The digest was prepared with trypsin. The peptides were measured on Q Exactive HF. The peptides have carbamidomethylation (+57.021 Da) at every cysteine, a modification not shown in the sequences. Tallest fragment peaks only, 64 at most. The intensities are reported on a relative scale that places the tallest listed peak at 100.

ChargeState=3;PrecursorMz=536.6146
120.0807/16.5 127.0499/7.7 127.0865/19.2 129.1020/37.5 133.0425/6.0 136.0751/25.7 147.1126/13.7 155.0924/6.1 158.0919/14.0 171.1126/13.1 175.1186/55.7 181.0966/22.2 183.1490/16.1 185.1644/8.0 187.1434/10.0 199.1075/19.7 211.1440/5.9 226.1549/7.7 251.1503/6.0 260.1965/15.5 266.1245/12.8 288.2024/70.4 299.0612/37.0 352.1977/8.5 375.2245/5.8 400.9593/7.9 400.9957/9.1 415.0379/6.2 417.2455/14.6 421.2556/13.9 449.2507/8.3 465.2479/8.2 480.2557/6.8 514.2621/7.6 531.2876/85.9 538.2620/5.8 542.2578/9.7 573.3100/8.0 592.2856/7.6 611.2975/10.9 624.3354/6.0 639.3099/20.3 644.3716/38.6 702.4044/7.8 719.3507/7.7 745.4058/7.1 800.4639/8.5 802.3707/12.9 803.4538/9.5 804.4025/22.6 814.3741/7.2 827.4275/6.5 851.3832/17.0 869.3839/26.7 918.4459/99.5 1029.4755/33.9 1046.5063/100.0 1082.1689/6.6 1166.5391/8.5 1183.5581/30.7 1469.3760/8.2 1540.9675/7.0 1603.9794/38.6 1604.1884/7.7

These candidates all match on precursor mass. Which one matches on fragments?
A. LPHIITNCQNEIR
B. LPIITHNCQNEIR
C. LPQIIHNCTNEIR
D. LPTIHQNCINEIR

Choose D, LPTIHQNCINEIR. Matched b and y ions stand at 5 for A, 5 for B, 5 for C and 11 for D.

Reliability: 0.99
Interpreted peaks: 133.0425 immonium C(cam), 158.0919 y1-NH3, 171.1126 internal PT-CO, 175.1186 y1, 181.0966 internal PT-H2O, 183.1490 a2, 199.1075 internal PT, 211.1440 b2, 251.1503 internal IH, 266.1245 internal HQ, 288.2024 y2, 352.1977 internal TIH, 417.2455 y3, 449.2507 internal PTIH, 480.2557 internal TIHQ, 514.2621 y4-NH3, 531.2876 y4, 592.2856 y9^2, 644.3716 y5, 804.4025 y6, 918.4459 y7, 1029.4755 y8-NH3, 1046.5063 y8, 1166.5391 y9-NH3, 1183.5581 y9